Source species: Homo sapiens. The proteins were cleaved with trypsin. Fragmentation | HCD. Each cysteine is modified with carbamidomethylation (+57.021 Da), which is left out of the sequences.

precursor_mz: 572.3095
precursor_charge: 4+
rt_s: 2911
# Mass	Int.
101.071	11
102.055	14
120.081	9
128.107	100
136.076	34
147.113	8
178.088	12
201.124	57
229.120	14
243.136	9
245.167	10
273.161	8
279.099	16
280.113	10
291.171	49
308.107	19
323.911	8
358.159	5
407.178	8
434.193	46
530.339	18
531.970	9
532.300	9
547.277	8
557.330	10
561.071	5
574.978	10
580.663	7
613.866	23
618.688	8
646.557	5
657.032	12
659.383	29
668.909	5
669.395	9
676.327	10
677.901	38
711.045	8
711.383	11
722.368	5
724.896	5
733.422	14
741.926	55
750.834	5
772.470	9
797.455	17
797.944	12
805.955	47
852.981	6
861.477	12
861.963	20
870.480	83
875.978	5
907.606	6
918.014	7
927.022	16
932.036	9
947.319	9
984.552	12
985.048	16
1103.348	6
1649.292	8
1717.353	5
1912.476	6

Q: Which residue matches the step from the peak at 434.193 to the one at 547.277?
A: The gap amounts to 113.084; the matching residue is leucine or isoleucine (L/I) at residue mass 113.084.

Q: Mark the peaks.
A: immonium Q 101.071 | immonium E 102.055 | a1 128.107 | immonium Y 136.076 | y1 147.113 | int. DI-CO 201.124 | int. DI 229.120 | int. IE 243.136 | int. YD 279.099 | a2 291.171 | int. DIE 358.159 | b3 434.193 | y4 530.339 | b4 547.277 | y9++ 557.330 | y14+++ 580.663 | y10++ 613.866 | y5 659.383 | y11-NH3++ 669.395 | b5 676.327 | y11++ 677.901 | y17+++ 711.045 | y17+++ 13C 711.383 | b11++ 722.368 | y12-NH3++ 733.422 | y12++ 741.926 | y6 772.470 | y13-NH3++ 797.455 | y13++ 805.955 | y14-H2O++ 861.477 | y14-NH3++ 861.963 | y14++ 870.480 | y15-H2O++ 918.014 | y15++ 927.022 | y16++ 984.552 | y16++ 13C 985.048

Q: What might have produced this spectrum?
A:
1) [Acetyl]-LYDIEQQQIRNALENIRK: 0.99